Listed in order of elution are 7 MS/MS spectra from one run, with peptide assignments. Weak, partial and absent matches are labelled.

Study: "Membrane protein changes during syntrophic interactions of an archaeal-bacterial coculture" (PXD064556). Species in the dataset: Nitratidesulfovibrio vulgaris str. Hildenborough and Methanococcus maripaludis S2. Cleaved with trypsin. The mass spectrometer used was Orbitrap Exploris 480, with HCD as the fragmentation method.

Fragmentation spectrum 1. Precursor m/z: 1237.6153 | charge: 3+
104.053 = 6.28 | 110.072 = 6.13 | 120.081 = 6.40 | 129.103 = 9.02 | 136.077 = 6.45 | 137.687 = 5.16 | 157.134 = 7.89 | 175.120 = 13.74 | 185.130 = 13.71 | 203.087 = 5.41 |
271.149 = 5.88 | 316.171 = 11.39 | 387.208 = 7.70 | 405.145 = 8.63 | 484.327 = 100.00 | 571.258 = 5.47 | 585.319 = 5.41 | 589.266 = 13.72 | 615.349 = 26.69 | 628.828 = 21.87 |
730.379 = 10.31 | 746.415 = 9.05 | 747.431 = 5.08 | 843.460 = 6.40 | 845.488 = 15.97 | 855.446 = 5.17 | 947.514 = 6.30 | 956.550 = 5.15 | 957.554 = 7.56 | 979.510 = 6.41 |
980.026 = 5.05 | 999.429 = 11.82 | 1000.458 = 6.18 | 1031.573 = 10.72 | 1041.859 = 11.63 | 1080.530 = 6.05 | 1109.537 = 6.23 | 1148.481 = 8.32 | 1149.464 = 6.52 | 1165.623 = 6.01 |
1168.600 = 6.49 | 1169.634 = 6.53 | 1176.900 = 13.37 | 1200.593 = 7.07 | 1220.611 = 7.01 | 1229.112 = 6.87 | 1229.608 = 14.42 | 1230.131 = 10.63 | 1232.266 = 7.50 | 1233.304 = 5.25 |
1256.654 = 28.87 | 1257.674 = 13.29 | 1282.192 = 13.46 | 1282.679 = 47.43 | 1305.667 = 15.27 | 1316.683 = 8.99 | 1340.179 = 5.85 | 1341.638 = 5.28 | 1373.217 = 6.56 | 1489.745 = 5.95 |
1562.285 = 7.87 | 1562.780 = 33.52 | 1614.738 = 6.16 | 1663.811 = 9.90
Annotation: {"175.120": "y1+", "484.327": "y4+", "746.415": "y6+", "845.488": "y7+", "1031.573": "y8+", "1489.745": "y12+", "1282.192": "y22++", "185.130": "b2+", "316.171": "b3+", "387.208": "b4+", "589.266": "b6+", "571.258": "b6-H2O+", "157.134": "a2+", "405.145": "internal MASD", "104.053": "immonium M", "110.072": "immonium H", "120.081": "immonium F", "136.077": "immonium Y"}
Top hit: IAMASDP[+15.9949]ESLDPHMQLSGPILAYSHWVFDPLVR picked at isotope +2 (35%); else IAMASDPESLDPHM[+15.9949]QLSGPILAYSHWVFDPLVR picked at isotope +2 (25%); else IAMASDPESLDPH[+15.9949]MQLSGPILAYSHWVFDPLVR picked at isotope +2 (15%); else IAMASDPESLDPHM[+15.9949]Q[+0.9840]LSGPILAYSHWVFDPLVR picked at isotope +1 (10%); else another sequence or form (15%)

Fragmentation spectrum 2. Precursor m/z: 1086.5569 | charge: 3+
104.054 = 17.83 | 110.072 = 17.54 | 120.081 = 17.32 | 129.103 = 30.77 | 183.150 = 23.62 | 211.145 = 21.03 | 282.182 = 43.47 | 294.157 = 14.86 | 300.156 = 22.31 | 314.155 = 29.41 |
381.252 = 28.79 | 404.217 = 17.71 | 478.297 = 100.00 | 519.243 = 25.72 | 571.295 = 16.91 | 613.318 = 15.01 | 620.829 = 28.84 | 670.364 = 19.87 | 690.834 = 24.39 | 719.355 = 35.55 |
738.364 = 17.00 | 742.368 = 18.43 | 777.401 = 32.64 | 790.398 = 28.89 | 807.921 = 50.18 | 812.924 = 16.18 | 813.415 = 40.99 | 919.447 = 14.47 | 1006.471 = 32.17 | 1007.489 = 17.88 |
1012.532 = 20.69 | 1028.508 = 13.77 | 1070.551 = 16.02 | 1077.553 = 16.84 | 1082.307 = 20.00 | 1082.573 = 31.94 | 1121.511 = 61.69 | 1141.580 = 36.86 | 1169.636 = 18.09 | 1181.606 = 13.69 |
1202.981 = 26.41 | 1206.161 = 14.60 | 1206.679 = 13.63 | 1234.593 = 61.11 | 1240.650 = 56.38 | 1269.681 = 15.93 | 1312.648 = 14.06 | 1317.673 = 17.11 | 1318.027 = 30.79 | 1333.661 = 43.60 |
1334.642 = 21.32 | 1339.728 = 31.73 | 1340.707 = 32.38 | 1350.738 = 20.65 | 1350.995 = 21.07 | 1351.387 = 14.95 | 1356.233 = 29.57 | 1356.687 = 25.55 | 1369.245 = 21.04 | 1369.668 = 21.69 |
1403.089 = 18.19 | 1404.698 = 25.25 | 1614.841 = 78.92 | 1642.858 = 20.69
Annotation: {"404.217": "y4+", "519.243": "y5+", "719.355": "y7+", "790.398": "y8+", "919.447": "y9+", "1006.471": "y10+", "1121.511": "y11+", "1234.593": "y12+", "1333.661": "y13+", "1404.698": "y14+", "1614.841": "y16+", "807.921": "y16++", "300.156": "b3+", "613.318": "b6+", "742.368": "b7+", "813.415": "b8+", "1070.551": "b10+", "1141.580": "b11+", "571.295": "b11++", "1240.650": "b12+", "620.829": "b12++", "1339.728": "b13+", "670.364": "b13++", "1642.858": "b16+", "1169.636": "b23++", "1269.681": "b25++", "129.103": "y1-H2O+", "777.401": "b15-H2O++", "812.924": "b16-H2O++", "183.150": "internal PI-CO", "211.145": "internal PI", "282.182": "internal API", "381.252": "internal PIAV", "104.054": "immonium M"}
Top hit: LADIEAEAKEAVVMTAPIAVLDSEASLDAADK picked at isotope +1 (98%)

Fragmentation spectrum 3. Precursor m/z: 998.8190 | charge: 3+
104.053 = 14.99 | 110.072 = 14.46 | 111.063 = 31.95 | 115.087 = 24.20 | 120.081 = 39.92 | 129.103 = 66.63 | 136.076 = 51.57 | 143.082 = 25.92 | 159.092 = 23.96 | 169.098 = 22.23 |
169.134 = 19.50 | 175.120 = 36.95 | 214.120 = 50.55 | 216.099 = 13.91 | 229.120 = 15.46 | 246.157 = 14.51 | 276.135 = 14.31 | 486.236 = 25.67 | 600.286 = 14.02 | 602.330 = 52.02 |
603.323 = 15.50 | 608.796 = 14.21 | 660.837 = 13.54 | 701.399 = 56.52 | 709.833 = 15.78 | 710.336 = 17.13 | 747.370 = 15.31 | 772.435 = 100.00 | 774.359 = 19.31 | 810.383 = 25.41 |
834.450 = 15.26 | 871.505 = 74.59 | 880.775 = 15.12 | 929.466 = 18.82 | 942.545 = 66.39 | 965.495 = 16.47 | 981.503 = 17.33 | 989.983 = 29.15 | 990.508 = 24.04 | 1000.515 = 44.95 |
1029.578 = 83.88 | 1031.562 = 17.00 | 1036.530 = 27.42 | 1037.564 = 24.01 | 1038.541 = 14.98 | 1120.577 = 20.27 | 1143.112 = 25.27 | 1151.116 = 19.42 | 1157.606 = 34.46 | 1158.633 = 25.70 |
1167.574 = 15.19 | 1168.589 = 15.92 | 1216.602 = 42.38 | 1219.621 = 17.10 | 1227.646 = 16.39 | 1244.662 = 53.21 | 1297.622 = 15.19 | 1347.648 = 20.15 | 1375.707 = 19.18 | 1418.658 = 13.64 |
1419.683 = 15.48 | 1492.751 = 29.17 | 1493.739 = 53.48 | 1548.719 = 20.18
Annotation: {"175.120": "y1+", "246.157": "y2+", "602.330": "y5+", "701.399": "y6+", "772.435": "y7+", "871.505": "y8+", "942.545": "y9+", "1029.578": "y10+", "1244.662": "y12+", "1375.707": "y13+", "1167.574": "y22++", "929.466": "b8+", "1000.515": "b9+", "1216.602": "b11+", "608.796": "b11++", "1347.648": "b12+", "1418.658": "b13+", "709.833": "b13++", "774.359": "b14++", "1227.646": "y12-NH3+", "600.286": "b11-NH3++", "214.120": "internal VN", "216.099": "internal SQ", "229.120": "internal EV", "104.053": "immonium M", "710.336": "b13++ isotope"}
Top hit: STEEVNRIASEMAEAMSQSAVAVNELAR picked at isotope +1 (99%)

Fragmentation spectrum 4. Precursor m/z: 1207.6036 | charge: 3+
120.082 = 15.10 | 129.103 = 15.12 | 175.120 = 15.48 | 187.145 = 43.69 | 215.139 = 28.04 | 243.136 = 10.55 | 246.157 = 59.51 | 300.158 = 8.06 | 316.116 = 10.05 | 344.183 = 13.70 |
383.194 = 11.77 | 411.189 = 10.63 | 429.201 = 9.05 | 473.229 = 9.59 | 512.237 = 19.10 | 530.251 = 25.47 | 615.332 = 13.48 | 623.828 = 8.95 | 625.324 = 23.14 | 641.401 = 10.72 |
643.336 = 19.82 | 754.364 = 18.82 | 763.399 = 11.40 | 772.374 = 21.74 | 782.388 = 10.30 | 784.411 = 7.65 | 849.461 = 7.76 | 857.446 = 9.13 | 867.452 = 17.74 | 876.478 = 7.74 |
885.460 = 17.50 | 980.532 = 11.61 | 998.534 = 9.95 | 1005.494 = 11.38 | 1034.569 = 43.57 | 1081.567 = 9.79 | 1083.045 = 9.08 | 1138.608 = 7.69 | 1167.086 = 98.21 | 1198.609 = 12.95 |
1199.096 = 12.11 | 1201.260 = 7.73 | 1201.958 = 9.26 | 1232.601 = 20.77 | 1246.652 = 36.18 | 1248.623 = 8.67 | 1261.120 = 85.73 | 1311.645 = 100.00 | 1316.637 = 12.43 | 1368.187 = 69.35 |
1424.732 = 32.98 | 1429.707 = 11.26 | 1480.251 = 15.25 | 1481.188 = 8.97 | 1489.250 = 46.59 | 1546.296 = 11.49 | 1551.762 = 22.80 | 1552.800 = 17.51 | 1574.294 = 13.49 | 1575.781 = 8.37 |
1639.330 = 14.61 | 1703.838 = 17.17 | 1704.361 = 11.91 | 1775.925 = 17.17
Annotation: {"175.120": "y1+", "246.157": "y2+", "763.399": "y7+", "1034.569": "y10+", "1246.652": "y12+", "623.828": "y12++", "1551.762": "y15+", "1083.045": "y21++", "1167.086": "y23++", "1232.601": "y24++", "1261.120": "y25++", "1311.645": "y26++", "1368.187": "y27++", "1424.732": "y28++", "1489.250": "y29++", "1574.294": "y31++", "215.139": "b2+", "344.183": "b3+", "473.229": "b4+", "530.251": "b5+", "643.336": "b6+", "772.374": "b7+", "885.460": "b8+", "998.534": "b9+", "300.158": "y6-NH3++", "1480.251": "y29-H2O++", "512.237": "b5-H2O+", "625.324": "b6-H2O+", "754.364": "b7-H2O+", "867.452": "b8-H2O+", "980.532": "b9-H2O+", "1081.567": "b10-H2O+", "1138.608": "b11-H2O+", "187.145": "a2+", "1201.260": "p-H2O+++", "243.136": "internal IE", "316.116": "internal EEG", "429.201": "internal IEEG", "120.082": "immonium F"}
Top hit: TIEEGIELLTGMPAGVRGEDGTFPDGTLFALADAR picked at isotope +1 (99%)

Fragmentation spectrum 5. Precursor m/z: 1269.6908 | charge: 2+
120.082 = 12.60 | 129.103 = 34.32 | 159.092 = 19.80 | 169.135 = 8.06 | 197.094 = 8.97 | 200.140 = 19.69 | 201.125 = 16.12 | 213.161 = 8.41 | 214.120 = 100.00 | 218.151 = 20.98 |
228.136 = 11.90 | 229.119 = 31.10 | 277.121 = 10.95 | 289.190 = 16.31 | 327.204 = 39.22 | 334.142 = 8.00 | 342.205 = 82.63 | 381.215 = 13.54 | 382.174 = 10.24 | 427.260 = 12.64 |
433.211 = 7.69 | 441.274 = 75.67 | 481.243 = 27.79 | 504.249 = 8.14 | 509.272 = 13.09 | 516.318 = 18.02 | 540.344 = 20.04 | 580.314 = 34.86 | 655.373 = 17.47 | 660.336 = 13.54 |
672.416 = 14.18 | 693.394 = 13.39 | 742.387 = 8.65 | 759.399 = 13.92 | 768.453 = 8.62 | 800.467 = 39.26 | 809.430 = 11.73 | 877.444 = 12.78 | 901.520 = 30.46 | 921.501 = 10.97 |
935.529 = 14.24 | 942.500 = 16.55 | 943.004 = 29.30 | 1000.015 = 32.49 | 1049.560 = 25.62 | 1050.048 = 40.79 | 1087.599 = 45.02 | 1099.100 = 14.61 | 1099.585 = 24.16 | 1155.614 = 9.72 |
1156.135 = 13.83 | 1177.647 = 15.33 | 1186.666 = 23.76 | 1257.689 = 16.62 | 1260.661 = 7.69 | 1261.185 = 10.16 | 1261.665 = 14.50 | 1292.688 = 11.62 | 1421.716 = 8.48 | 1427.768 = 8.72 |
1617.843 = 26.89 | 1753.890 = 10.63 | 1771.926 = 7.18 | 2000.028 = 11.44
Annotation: {"218.151": "y2+", "381.215": "y3+", "509.272": "y4+", "580.314": "y5+", "693.394": "y6+", "935.529": "y8+", "1177.647": "y10+", "1292.688": "y11+", "1421.716": "y12+", "1617.843": "y14+", "809.430": "y14++", "942.500": "y16++", "1000.015": "y17++", "1049.560": "y18++", "1099.100": "y19++", "1155.614": "y20++", "229.119": "b2+", "342.205": "b3+", "441.274": "b4+", "540.344": "b5+", "655.373": "b6+", "768.453": "b7+", "921.501": "b8+", "129.103": "y1-H2O+", "200.140": "y2-H2O+", "1753.890": "y15-NH3+", "877.444": "y15-NH3++", "201.125": "a2+", "1260.661": "p-H2O++", "1261.185": "p-NH3++", "213.161": "internal LV", "228.136": "internal IN", "382.174": "internal DLH[+15.9949]", "427.260": "internal LVVD", "481.243": "internal VDLH[+15.9949]", "943.004": "y16++ isotope"}
Top hit: DILVVDLH[+15.9949]PVEDEINKLAQYAK (90%)

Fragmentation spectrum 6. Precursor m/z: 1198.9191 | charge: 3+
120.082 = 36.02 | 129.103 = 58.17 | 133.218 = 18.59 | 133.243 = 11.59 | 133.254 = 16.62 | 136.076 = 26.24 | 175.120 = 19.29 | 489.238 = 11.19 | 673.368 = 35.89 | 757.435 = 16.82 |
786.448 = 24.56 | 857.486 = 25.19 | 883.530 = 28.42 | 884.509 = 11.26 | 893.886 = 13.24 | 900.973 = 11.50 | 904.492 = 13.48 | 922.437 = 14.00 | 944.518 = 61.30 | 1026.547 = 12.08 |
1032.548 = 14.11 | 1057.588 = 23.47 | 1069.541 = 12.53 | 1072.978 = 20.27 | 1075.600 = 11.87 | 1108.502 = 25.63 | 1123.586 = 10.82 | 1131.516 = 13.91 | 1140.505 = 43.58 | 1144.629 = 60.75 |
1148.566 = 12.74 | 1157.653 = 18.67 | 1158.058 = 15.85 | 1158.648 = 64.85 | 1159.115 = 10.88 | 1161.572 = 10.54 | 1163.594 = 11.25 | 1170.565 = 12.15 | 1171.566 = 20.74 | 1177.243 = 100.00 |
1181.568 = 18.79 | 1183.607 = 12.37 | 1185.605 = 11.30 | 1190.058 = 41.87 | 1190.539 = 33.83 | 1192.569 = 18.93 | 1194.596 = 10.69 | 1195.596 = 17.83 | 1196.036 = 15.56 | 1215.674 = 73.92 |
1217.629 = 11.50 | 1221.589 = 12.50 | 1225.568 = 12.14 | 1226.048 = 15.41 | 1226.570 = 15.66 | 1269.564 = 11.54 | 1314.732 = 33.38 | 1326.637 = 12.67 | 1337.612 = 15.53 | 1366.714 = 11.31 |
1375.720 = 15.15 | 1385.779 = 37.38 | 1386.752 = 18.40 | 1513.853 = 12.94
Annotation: {"175.120": "y1+", "489.238": "y4+", "673.368": "y6+", "786.448": "y7+", "857.486": "y8+", "944.518": "y9+", "1057.588": "y10+", "1144.629": "y11+", "1215.674": "y12+", "1314.732": "y13+", "1385.779": "y14+", "1513.853": "y15+", "757.435": "y15++", "904.492": "y17++", "922.437": "b8+", "1170.565": "b10+", "893.886": "b15++", "1140.505": "b19++", "1225.568": "b21++", "1177.243": "p-CH4SO+++", "1192.569": "p-H2O+++", "120.082": "immonium F", "136.076": "immonium Y", "1171.566": "b10+ isotope"}
Top hit: VYSATERDFTNEEEDFM[+15.9949]KAVASISAIAIENAR picked at isotope +1 (85%); else VYSATERDFTN[+0.9840]EEEDFM[+15.9949]KAVASISAIAIENAR (5%)
A deamidated peptide is hard to tell from a heavier isotope of the unmodified one.

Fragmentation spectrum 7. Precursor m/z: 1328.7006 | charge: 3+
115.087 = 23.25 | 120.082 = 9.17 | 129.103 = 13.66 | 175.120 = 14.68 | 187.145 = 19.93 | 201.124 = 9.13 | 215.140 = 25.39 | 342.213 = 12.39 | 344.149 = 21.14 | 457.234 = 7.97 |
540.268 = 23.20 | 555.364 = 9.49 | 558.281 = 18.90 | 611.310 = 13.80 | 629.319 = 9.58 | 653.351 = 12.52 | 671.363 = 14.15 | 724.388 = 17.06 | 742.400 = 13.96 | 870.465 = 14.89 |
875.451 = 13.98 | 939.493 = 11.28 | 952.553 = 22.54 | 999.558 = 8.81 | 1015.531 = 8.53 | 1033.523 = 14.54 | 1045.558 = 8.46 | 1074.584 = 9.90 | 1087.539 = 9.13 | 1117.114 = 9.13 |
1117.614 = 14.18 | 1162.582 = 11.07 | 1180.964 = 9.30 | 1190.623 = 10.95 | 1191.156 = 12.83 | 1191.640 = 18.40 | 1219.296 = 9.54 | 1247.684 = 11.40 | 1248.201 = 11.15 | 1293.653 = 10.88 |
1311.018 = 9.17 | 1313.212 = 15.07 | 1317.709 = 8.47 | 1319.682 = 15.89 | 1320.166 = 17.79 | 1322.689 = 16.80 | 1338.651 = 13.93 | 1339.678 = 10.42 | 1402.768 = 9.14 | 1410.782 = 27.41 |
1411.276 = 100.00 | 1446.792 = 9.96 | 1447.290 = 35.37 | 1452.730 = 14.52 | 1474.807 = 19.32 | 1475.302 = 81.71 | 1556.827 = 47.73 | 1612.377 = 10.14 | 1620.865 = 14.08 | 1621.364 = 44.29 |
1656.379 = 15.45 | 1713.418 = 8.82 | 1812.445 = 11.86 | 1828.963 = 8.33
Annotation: {"175.120": "y1+", "952.553": "y17++", "1045.558": "y19++", "1117.614": "y21++", "1191.156": "y22++", "1247.684": "y23++", "1313.212": "y24++", "1411.276": "y26++", "1446.792": "y27++", "1475.302": "y28++", "1556.827": "y29++", "1620.865": "y30++", "1656.379": "y31++", "215.140": "b2+", "558.281": "b5+", "671.363": "b6+", "742.400": "b7+", "870.465": "b8+", "1033.523": "b9+", "1402.768": "y26-NH3++", "1612.377": "y30-NH3++", "540.268": "b5-H2O+", "653.351": "b6-H2O+", "724.388": "b7-H2O+", "1015.531": "b9-H2O+", "1339.678": "b13-H2O+", "187.145": "a2+", "344.149": "internal IDD", "457.234": "internal IIDD", "120.082": "immonium F", "1447.290": "y27++ isotope", "1621.364": "y30++ isotope"}
Top hit: TIIDDLAQYGAPVMLFSGGEPLVRQ[+0.9840]DLVELAKHATGR picked at isotope +2 (90%)